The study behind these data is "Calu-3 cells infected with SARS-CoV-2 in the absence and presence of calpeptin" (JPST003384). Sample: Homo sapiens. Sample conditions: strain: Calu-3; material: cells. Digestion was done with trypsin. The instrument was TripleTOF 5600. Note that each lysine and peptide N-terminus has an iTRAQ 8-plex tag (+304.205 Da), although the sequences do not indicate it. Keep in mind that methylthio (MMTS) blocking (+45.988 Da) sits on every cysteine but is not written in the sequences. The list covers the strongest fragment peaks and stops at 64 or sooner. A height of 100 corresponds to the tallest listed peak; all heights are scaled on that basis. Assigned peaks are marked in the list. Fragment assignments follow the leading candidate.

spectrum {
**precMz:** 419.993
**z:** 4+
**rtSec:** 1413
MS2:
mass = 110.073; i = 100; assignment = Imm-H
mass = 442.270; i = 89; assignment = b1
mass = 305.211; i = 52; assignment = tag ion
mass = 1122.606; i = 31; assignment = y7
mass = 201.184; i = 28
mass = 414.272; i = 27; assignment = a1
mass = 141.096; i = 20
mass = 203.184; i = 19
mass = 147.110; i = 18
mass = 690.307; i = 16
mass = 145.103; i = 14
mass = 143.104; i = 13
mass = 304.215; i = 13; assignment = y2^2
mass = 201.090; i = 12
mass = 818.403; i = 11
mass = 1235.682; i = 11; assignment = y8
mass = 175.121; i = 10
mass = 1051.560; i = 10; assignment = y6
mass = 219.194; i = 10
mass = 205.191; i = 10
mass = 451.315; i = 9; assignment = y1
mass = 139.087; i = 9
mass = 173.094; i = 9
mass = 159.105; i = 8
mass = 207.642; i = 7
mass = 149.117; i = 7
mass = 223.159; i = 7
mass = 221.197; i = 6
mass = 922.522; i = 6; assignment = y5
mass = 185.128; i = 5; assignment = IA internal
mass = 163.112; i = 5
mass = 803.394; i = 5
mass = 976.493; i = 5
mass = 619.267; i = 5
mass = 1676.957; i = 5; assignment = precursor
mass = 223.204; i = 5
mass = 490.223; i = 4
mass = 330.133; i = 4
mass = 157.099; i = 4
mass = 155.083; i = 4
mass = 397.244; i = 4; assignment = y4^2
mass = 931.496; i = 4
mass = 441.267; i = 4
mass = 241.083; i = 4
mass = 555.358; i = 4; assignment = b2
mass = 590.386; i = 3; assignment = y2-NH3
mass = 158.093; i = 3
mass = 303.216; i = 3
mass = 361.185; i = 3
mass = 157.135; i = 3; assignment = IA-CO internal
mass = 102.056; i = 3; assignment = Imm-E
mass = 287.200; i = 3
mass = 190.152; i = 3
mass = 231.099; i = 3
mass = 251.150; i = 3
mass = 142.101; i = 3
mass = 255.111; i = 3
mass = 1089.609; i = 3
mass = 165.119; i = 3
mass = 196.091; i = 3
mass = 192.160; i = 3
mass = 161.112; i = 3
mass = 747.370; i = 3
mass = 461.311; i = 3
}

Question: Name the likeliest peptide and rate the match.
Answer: HIAEEADRK [high]

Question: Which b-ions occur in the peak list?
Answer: b1 and b2.

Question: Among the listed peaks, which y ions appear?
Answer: y1, y2, y4, y5, y6, y7 and y8.

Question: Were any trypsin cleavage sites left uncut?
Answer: Yes: after R8 (1 in all).

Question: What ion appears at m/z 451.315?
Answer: The identity of the m/z 451.315 peak is y1: the last residue (K), charge 1+.